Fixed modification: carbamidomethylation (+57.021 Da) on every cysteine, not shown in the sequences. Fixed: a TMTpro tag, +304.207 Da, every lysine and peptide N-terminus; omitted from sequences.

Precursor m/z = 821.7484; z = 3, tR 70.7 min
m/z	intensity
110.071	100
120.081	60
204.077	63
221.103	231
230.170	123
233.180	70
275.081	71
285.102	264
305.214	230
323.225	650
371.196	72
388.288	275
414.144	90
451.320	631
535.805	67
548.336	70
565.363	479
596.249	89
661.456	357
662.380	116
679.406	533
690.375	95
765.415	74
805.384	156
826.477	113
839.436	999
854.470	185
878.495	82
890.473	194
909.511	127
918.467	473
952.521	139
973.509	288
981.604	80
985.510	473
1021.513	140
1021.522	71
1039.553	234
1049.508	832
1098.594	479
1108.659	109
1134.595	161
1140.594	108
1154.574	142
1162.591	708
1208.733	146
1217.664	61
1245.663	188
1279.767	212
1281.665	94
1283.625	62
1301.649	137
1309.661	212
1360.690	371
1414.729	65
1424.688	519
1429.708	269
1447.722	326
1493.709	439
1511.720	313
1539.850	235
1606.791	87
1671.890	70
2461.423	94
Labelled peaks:
451.320: y1 +K
565.363: y2 +N
679.406: y3 +N
839.436: y4 +C
952.521: y5 +I
1039.553: y6 +S
1154.574: y7 +D
1301.649: y8 +F
1414.729: y9 +L
805.384: b4
918.467: b5 +L
1049.508: b6 +M
1162.591: b7 +L
1309.661: b8 +F
1424.688: b9 +D
1511.720: b10 +S
548.336: y2-NH3
662.380: y3-NH3
854.470: b5-CH4SO
985.510: b6-CH4SO
1098.594: b7-CH4SO
1245.663: b8-CH4SO
1360.690: b9-CH4SO
1447.722: b10-CH4SO
1493.709: b10-H2O
1606.791: b11-H2O
890.473: a5
1021.513: a6
1134.595: a7
1281.665: a8
275.081: internal CN
110.071: Imm-H
120.081: Imm-F
305.214: cleaved tag
Rank 1: M[+15.9949]HESLMLFDSICNNK
Reliability: 98%
Next best: nothing close
PTMs: oxidation on M1
Monoisotopic mass: 2462.2253 Da

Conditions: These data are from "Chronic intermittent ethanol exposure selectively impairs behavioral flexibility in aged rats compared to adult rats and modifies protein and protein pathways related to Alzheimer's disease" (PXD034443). Biological source: Rattus norvegicus. Proteolysis: trypsin. Acquisition instrument: Q Exactive HF.